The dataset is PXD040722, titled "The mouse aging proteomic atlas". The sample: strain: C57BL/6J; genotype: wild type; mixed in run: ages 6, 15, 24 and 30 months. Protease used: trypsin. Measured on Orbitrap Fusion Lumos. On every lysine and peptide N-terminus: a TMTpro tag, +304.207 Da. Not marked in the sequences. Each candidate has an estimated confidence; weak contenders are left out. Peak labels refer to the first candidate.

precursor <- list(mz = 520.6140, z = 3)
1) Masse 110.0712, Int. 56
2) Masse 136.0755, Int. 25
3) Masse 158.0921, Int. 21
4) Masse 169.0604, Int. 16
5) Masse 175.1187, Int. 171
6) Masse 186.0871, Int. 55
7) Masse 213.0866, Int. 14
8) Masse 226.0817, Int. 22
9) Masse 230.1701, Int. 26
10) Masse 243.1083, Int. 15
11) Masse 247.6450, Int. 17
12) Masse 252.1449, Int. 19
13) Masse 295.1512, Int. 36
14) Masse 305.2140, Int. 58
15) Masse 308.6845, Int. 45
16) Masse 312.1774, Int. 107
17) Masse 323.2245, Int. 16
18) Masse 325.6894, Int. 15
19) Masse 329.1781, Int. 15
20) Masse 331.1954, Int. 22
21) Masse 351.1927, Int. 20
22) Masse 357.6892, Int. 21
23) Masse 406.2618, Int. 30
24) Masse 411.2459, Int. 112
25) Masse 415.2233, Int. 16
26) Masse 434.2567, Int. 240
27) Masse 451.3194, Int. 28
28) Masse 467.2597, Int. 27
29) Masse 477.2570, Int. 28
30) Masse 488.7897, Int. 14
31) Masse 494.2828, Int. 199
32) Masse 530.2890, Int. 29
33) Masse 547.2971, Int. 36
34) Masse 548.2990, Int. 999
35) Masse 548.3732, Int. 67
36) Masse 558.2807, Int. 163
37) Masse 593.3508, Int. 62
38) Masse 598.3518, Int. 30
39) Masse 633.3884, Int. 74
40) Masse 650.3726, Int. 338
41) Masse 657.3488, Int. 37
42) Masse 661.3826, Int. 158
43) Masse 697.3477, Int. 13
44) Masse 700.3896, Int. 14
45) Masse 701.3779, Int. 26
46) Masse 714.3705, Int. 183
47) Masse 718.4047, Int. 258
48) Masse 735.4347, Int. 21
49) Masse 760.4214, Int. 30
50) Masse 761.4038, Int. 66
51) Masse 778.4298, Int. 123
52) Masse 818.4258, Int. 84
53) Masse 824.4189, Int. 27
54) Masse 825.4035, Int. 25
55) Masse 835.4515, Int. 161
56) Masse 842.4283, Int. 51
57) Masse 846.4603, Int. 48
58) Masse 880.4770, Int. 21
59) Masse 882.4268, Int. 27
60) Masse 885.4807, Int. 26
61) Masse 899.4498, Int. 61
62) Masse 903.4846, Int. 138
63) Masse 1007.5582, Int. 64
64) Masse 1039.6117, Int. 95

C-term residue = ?
Arginine, symbol R.

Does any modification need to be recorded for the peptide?
Yes, report oxidation on M8.

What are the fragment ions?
{"175.1187": "y1", "312.1774": "y2", "411.2459": "y3", "558.2807": "y4", "657.3488": "y5", "329.1781": "y5++", "714.3705": "y6", "357.6892": "y6++", "842.4283": "y7", "899.4498": "y8", "434.2567": "b1", "548.2990": "b2", "661.3826": "b3", "718.4047": "b4", "846.4603": "b5", "903.4846": "b6", "158.0921": "y1-NH3", "295.1512": "y2-NH3", "494.2828": "y4-CH4SO", "593.3508": "y5-CH4SO", "650.3726": "y6-CH4SO", "697.3477": "y6-NH3", "325.6894": "y6-CH4SO++", "778.4298": "y7-CH4SO", "825.4035": "y7-NH3", "835.4515": "y8-CH4SO", "882.4268": "y8-NH3", "530.2890": "b2-H2O", "700.3896": "b4-H2O", "701.3779": "b4-NH3", "885.4807": "b6-H2O", "406.2618": "a1", "633.3884": "a3", "186.0871": "int. GQ", "243.1083": "int. GQG", "110.0712": "immonium H", "305.2140": "tag ion"}

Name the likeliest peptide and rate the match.
ENLGQGVM[Oxidation]VHR (confidence 99%)

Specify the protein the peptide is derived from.
Epoxide hydrolase 1 (Ephx1, Q9D379), residues 376 to 386.

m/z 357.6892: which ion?
Peak m/z 357.6892 -> y6++: the last 6 residues (GVMVHR), charge 2+.